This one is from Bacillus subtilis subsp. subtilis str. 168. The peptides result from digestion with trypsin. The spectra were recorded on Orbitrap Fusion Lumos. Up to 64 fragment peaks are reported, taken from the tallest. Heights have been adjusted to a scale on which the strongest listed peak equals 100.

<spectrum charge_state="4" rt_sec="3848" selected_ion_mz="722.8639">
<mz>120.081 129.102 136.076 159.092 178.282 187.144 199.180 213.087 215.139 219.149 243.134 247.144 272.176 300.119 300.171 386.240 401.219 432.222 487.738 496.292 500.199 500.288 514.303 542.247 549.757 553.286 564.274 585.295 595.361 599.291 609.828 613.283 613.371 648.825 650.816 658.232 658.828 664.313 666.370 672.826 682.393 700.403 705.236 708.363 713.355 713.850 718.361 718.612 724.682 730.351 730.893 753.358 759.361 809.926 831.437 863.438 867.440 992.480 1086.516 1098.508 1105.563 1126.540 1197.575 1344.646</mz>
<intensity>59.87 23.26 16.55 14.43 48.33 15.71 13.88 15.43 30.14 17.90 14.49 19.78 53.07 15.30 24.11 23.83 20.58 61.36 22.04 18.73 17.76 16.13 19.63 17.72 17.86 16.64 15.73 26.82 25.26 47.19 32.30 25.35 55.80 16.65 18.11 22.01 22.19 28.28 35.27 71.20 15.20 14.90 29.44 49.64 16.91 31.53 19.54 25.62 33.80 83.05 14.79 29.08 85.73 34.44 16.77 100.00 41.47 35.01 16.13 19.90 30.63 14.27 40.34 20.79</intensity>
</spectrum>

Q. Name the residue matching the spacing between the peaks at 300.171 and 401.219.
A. gap=101.048; residue=threonine (T); residue mass=101.048

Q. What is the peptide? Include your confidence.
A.
1. WITLVSPDDQDGTELLLEPNEHPAAK (0.99)

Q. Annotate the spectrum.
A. 863.438 -> y8 | 759.361 -> y21+++ | 730.351 -> y20+++ | 432.222 -> y8++ | 613.371 -> b5 | 272.176 -> a2 | 867.440 -> y16++ | 666.370 -> y12++ | 992.480 -> y9 | 809.926 -> y15++ | 609.828 -> y11++ | 1105.563 -> y10 | 215.139 -> internal-IT | 718.612 -> parent-NH3++++ | 595.361 -> b5-H2O | 300.171 -> b2 | 386.240 -> y4 | 129.102 -> y1-H2O | 487.738 -> y9-H2O++ | 401.219 -> b3 | 514.303 -> b4 | 718.361 -> parent-H2O++++ | 496.292 -> b4-H2O | 553.286 -> y10++ | 1086.516 -> y20-NH3++ | 187.144 -> internal-IT-CO | 213.087 -> internal-PD | 300.119 -> internal-SPD | 682.393 -> b6-H2O | 700.403 -> b6 | 730.893 -> y13++ | 243.134 -> internal-EL | 159.092 -> imm W

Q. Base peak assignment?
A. The m/z 863.438 peak is y8, meaning the last 8 residues (PNEHPAAK), charge 1+.

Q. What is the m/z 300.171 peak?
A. That's b2 at m/z 300.171, in other words the first 2 residues (WI), charge 1+.

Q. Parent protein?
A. Uncharacterized protein YurT (yurT, O32161), residues 39 to 64.

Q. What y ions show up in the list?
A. y4, y8, y9, y10, y11, y12, y13, y15, y16, y20 and y21.